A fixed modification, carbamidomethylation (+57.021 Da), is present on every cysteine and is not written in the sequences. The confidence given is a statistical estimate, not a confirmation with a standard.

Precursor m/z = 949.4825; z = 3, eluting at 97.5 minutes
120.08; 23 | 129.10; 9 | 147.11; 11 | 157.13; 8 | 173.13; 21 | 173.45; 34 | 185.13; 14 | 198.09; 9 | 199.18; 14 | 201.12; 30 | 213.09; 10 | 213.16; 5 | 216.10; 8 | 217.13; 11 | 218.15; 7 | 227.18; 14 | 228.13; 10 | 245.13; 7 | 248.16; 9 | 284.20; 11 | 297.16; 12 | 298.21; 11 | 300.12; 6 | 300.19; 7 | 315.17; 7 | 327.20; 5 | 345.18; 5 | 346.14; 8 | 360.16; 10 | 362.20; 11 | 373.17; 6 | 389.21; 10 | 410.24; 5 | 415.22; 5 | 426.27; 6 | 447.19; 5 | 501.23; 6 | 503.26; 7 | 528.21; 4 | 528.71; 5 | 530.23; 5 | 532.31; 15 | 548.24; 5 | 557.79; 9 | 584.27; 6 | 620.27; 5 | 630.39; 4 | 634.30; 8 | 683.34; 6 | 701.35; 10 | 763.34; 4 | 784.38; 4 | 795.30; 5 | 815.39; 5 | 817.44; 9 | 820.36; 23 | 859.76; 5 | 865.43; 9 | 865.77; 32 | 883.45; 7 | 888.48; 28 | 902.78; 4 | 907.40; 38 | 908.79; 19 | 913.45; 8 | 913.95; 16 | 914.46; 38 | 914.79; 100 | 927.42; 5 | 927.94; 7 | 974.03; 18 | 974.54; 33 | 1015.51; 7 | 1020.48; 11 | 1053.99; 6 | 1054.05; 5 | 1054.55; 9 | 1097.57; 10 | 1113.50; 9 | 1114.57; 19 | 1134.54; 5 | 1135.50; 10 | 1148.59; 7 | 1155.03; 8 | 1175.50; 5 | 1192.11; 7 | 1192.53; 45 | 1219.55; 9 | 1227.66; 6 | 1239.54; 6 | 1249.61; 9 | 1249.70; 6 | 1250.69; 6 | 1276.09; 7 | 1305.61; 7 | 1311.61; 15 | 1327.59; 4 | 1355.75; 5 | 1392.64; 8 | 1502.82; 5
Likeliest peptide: SLVDTNATVNVIVQSIGDISGEMNGNAK (0.99)
Mods: none | Elemental formula: C118H200N34O45S | Precursor mass error: +4.5 ppm | Intensity explained: 30% | Backbone bonds with an ion: 20 of 27 | Measured neutral mass: 2845.426 Da | Order taken from the database: S1-L2, T5-A7, T8-N10, V13-Q14, G25-N26
Labelled peaks:
ion	m/z
y1	147.11
y2	218.15
y4	389.21
y5	503.26
y6	634.30
y7	763.34
y8	820.36
y9	907.40
y10	1020.48
y11	1135.50
y12	1192.53
y13	1305.61
y14	1392.64
b2	201.12
b3	300.19
b4	415.22
b7	701.35
b10	1015.51
b11	1114.57
b12	1227.66
y1-H2O	129.10
y3-NH3	315.17
y7-H2O++	373.17
y12-NH3	1175.50
b7-H2O	683.34
b8-H2O	784.38
b9-H2O	883.45
a2	173.13
int(NVI)	327.20
int(VNVI)	426.27

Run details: Organisms in this study: Sulfurospirillum multivorans and Sulfurospirillum cavolei NBRC 109482. Protein cleavage by trypsin. Tandem mass spectra were obtained on Orbitrap Fusion by means of HCD fragmentation.